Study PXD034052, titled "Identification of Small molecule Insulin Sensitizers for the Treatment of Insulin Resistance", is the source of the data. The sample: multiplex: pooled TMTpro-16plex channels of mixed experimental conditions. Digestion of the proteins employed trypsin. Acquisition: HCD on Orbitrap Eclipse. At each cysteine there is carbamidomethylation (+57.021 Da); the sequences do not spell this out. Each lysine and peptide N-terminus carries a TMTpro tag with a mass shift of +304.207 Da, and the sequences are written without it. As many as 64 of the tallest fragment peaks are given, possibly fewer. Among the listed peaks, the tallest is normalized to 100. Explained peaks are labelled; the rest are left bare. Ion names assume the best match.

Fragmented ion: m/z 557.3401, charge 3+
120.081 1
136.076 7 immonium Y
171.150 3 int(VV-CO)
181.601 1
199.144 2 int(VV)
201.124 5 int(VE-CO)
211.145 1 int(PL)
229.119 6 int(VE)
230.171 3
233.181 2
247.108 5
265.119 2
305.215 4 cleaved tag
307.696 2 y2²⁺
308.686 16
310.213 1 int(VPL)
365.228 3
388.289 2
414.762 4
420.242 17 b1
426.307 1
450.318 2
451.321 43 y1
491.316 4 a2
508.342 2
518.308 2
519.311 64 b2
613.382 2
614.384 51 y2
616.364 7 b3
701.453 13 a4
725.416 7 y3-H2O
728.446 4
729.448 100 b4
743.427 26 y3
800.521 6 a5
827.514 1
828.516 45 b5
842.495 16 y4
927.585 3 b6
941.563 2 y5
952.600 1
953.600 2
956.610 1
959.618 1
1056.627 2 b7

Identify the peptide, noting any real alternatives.
DVPLVVEYK
Reliability: very strong

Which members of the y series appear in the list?
y1, y2, y3, y4 and y5.